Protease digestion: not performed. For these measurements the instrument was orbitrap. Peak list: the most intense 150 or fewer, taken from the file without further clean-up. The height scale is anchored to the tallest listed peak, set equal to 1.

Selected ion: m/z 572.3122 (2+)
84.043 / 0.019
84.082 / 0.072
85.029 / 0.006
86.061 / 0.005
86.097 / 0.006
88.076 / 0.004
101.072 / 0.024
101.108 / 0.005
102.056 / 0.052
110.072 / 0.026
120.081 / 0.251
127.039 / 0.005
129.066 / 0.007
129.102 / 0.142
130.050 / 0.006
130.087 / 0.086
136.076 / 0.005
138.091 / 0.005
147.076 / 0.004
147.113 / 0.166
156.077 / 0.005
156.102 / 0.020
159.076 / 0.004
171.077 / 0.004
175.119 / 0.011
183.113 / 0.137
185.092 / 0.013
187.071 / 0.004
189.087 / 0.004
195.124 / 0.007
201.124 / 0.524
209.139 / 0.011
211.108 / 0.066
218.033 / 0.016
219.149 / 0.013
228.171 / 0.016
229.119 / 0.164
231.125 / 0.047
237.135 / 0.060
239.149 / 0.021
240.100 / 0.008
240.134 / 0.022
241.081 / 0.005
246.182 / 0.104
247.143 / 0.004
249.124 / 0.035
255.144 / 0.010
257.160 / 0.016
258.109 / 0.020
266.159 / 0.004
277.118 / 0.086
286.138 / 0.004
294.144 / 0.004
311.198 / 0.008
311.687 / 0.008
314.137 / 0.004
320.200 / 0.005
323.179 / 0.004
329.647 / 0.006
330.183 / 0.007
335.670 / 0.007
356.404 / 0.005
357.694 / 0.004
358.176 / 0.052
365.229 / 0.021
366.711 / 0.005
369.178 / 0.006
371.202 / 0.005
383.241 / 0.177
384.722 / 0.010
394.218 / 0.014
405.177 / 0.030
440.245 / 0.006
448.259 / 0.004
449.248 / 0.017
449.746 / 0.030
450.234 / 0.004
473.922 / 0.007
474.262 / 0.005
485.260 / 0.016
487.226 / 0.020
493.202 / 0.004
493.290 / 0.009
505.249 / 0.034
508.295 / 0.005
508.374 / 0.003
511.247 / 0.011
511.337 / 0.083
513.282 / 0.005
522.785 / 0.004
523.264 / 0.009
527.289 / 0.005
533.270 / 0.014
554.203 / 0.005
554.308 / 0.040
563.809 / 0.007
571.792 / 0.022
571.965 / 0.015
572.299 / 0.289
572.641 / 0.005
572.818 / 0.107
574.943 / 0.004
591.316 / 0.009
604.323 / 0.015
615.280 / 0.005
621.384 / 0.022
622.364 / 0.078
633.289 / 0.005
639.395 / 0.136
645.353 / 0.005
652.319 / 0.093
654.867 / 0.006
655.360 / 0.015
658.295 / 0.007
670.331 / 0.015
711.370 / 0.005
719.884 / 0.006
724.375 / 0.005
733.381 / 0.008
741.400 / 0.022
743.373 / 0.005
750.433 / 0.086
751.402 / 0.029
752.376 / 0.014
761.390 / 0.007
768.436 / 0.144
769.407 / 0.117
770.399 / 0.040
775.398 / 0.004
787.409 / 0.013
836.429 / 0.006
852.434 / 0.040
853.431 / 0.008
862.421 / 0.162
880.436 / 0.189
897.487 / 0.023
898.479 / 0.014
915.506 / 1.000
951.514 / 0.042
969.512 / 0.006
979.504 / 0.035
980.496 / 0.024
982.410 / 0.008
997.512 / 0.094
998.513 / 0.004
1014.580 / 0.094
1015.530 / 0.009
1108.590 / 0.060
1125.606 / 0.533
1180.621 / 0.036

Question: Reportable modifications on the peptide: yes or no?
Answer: None to report.

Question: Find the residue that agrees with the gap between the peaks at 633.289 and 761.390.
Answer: Between the peaks lies a gap of 128.101, matching lysine (K), for which the residue mass is 128.095.

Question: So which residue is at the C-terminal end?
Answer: That is lysine (K).

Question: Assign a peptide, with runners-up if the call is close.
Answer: EVFEQKHVK
Est. probability: 0.99
Other candidates: n/a

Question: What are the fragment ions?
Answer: 147.113 = y1+; 246.182 = y2+; 383.241 = y3+; 511.337 = y4+; 639.395 = y5+; 320.200 = y5++; 768.436 = y6+; 384.722 = y6++; 915.506 = y7+; 1014.580 = y8+; 229.119 = b2+; 633.289 = b5+; 761.390 = b6+; 997.512 = b8+; 129.102 = y1-H2O+; 130.087 = y1-NH3+; 228.171 = y2-H2O+; 365.229 = y3-H2O+; 622.364 = y5-NH3+; 311.687 = y5-NH3++; 750.433 = y6-H2O+; 898.479 = y7-NH3+; 449.248 = y7-H2O++; 449.746 = y7-NH3++; 211.108 = b2-H2O+; 358.176 = b3-H2O+; 615.280 = b5-H2O+; 743.373 = b6-H2O+; 880.436 = b7-H2O+; 979.504 = b8-H2O+; 102.056 = a1+; 201.124 = a2+; 969.512 = a8+; 209.139 = int(HV-CO); 219.149 = int(VF-CO); 237.135 = int(HV); 240.100 = int(EQ-H2O); 247.143 = int(VF); 249.124 = int(FE-CO); 257.160 = int(QK); 258.109 = int(EQ); 266.159 = int(KH); 277.118 = int(FE); 394.218 = int(QKH); 405.177 = int(FEQ); 493.290 = int(QKHV); 523.264 = int(EQKH); 533.270 = int(FEQK); 84.043 = immonium E-H2O; 84.082 = immonium K-NH3; 101.072 = immonium Q; 101.108 = immonium K; 110.072 = immonium H; 120.081 = immonium F; 998.513 = b8+ isotope

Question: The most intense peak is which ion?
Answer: m/z 915.506, ion y7+, the last 7 residues (FEQKHVK), charge 1+.